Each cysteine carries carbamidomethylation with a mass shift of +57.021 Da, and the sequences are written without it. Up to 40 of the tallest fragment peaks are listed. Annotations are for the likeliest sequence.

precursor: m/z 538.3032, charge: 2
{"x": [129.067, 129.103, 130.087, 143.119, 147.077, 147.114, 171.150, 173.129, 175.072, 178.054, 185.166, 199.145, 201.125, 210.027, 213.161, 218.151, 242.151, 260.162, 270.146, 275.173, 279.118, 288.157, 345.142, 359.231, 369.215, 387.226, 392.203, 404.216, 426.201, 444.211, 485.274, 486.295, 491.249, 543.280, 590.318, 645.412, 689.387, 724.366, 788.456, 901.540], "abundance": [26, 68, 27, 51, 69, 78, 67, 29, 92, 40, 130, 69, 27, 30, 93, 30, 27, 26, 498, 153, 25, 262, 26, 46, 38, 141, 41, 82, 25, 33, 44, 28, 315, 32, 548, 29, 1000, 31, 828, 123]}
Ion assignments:
689.387: y7
788.456: y8
590.318: y6
270.146: b3-H2O
491.249: y5
288.157: b3
275.173: y3
387.226: b4
185.166: internal IV-CO
901.540: y9
213.161: internal IV
175.072: b2
404.216: y4
147.114: y1
199.145: internal VV
147.077: a2
129.103: y1-H2O
171.150: internal VV-CO
359.231: a4
369.215: b4-H2O
218.151: y2
486.295: b5
130.087: y1-NH3
201.125: y2-NH3
260.162: a3
345.142: internal SEGA
129.067: internal GA
Top candidate: SSIVVVSEGAK
Estimated confidence: 99%
Calculated monoisotopic mass: 1074.5921 Da | Precursor error: -0.2 ppm | Bonds covered: 9 of 10 | Observed mass: 1074.592 Da | Residues whose order the peaks leave open: none

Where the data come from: organism=Candidatus Kuenenia stuttgartensis. Sample details: run type: fraction series; strain: CSTR1; material: cell extract; extract: size exclusion fraction F17 (0.5 mL); fraction: F17. Proteolysis was carried out with trypsin. Spectra from Orbitrap Fusion, fragmentation method HCD.